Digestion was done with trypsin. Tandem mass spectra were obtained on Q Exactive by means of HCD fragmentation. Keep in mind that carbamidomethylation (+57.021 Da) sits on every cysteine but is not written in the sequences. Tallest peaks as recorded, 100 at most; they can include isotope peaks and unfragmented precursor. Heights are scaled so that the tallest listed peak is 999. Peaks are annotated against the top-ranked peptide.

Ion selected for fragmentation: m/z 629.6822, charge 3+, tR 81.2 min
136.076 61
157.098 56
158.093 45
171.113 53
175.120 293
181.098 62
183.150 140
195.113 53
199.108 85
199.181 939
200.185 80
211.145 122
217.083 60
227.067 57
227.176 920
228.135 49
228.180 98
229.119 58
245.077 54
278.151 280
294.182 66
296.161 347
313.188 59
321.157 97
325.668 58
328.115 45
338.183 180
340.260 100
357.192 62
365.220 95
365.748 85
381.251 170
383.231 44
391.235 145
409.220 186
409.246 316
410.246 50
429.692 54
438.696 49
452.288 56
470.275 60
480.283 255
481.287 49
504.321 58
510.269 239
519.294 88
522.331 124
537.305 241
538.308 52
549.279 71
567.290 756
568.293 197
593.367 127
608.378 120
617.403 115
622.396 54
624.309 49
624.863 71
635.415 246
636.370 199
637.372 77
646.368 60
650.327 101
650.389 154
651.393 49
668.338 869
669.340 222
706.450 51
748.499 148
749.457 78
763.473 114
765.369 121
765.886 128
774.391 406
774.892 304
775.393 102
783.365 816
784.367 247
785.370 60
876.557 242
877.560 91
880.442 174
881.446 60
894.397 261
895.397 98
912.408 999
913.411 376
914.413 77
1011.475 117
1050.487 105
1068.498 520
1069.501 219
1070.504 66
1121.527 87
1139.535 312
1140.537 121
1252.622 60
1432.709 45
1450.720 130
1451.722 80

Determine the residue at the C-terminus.
Arginine (R)

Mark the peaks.
y8	912.408
a2	199.181
b2	227.176
y6	668.338
y7	783.365
y5	567.290
y10	1068.498
y15(2+)	774.391
y8 isotope	913.411
internal-PPT	296.161
internal-LPPT	409.246
y11	1139.535
y15(2+) isotope	774.892
y1	175.120
internal-PPT-H2O	278.151
y8-H2O	894.397
internal-PPTIA	480.283
y7 isotope	784.367
b6	635.415
b9	876.557
internal-PPTIAG	537.305
y4	510.269
y6 isotope	669.340
y10 isotope	1069.501
y5 isotope	568.293
y3	409.220
y2	338.183
b7	748.499
internal-LP-CO	183.150
y14	1450.720
internal-LP	211.145
y11 isotope	1140.537
y9	1011.475
b6-H2O	617.403
y10-H2O	1050.487
y15(2+) 2nd isotope	775.393
y6-H2O	650.327
b3	340.260
y8-H2O isotope	895.397
b2 isotope	228.180
y2-NH3	321.157
b9 isotope	877.560
y11-H2O	1121.527
internal-PT	199.108
y14 isotope	1451.722
a2 isotope	200.185
y8 2nd isotope	914.413
y5-H2O	549.279
y10 2nd isotope	1070.504
internal-PT-H2O	181.098
immonium Y	136.076
y7 2nd isotope	785.370
y12	1252.622
internal-DT	217.083
internal-VE	229.119
y6-H2O(2+)	325.668
internal-ED-H2O	227.067
internal-GV	157.098
internal-ED	245.077
internal-PP	195.113
internal-PT-CO	171.113
internal-PPTIAG isotope	538.308
internal-LPPT isotope	410.246
internal-AGV	228.135
internal-PPTIA isotope	481.287
y14-H2O	1432.709
y1-NH3	158.093
internal-PTIA	383.231

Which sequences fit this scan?
#1 IILPPTIAGVEDTGTAYR (0.99)